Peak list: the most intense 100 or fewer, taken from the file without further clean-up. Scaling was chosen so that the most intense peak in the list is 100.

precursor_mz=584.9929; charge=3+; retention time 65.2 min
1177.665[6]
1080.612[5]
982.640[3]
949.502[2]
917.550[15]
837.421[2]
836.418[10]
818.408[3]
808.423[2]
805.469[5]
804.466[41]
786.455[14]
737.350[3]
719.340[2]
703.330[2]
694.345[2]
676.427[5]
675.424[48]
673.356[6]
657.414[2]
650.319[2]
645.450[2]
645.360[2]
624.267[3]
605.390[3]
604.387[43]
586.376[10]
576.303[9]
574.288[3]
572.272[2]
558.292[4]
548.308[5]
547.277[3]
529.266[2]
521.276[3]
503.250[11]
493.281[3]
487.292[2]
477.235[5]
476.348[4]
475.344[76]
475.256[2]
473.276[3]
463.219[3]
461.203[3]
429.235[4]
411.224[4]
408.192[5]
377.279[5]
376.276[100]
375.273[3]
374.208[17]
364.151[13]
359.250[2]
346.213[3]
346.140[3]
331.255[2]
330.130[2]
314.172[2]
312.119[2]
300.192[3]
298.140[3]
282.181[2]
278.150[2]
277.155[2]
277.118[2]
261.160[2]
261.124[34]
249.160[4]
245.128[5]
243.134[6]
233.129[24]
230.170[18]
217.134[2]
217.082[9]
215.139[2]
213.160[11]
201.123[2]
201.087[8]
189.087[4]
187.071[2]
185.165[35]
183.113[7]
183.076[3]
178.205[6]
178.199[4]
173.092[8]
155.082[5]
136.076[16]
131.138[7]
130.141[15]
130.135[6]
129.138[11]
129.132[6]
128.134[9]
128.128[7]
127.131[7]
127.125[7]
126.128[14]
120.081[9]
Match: LVSEFPYIEAEVK[TMT6plex], 0.99
PTMs: a TMT 6/10/11-plex tag on K13 | Precursor error: +1.2 ppm | Cleavages seen: 11 of 12 | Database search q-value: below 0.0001 | Source protein: Glycerol-3-phosphate dehydrogenase, mitochondrial (Gpd2, Q64521) | Residues: 526-538 | Neutral mass: 1751.957 Da
Fragment assignments: F immonium (120.08), reporter (126.13), reporter (127.13), reporter (127.13), reporter (128.13), reporter (128.13), reporter (129.13), reporter (129.14), reporter (130.14), reporter (130.14), reporter (131.14), Y immonium (136.08), internal-EA-CO (173.09), internal-EA-H2O (183.08), a2 (185.17), internal-SE-CO (189.09), internal-EA (201.09), b2 (213.16), internal-IE-CO (215.14), internal-SE (217.08), internal-FP-CO (217.13), tag ion (230.17), internal-PY-CO (233.13), internal-IE (243.13), internal-FP (245.13), internal-YI-CO (249.16), internal-PY (261.12), internal-EF (277.12), internal-YI (277.16), b3-H2O (282.18), b3 (300.19), internal-EAE-H2O (312.12), internal-IEA (314.17), internal-EAE (330.13), internal-SEF-H2O (346.14), y1-NH3 (359.25), internal-SEF (364.15), internal-PYI (374.21), y1 (376.28), y1 isotope (377.28), internal-FPY (408.19), b4-H2O (411.22), b4 (429.24), internal-SEFP (461.20), internal-VSEF (463.22), y2 (475.34), y2 isotope (476.35), internal-YIEA (477.24), internal-PYIE (503.25), internal-FPYI (521.28), a5 (548.31), b5-H2O (558.29), internal-PYIEA (574.29), b5 (576.30), y3-H2O (586.38), y3 (604.39), y3 isotope (605.39), a6 (645.36), y4-H2O (657.41), b6 (673.36), y4 (675.42), y4 isotope (676.43), internal-PYIEAE (703.33), y5-H2O (786.46), y5 (804.47), y5 isotope (805.47), a7 (808.42), b7-H2O (818.41), b7 (836.42), b7 isotope (837.42), y6 (917.55), b8 (949.50), y7 (1080.61), y8 (1177.67)

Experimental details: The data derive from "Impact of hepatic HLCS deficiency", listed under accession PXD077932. The biological material was derived from Mus musculus. The sample: run type: fraction series; material: liver; genotype: Hlcs floxed; time: 24 h fasted; tmt mix: eGFP-injected control and iCre-injected Hlcs liver knockout; fraction: 15. Protein cleavage by trypsin. Which instrument and fragmentation? Orbitrap Fusion Lumos and HCD.